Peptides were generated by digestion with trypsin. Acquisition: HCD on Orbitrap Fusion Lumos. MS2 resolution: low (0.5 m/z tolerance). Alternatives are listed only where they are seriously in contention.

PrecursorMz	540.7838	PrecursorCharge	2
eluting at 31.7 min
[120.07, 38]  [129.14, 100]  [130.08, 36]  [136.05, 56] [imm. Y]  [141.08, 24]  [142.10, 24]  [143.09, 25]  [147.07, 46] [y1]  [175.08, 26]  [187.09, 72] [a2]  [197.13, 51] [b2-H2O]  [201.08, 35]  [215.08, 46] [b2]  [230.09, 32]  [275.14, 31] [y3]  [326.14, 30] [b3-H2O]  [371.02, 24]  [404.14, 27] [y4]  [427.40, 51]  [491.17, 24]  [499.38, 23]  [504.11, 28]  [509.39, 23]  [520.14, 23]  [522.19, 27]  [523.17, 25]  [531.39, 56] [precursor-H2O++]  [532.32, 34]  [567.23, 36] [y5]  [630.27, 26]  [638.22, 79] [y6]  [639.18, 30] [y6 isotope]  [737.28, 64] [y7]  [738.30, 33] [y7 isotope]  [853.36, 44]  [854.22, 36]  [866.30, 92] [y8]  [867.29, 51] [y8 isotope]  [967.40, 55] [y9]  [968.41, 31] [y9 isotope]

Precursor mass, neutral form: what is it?
Subtract 1.00728 from the m/z and multiply the result by 2: 1079.553 Da.

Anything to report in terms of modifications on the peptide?
Modifications to report: none.

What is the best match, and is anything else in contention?
LTEVAYEGAK, firm

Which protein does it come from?
MARVEL domain-containing protein (A0A913WUG3), residues 150 to 159.

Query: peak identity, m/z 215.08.
That peak, m/z 215.08, is b2: the first 2 residues (LT), charge 1+.

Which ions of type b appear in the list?
b2.

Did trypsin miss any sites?
The peptide contains none.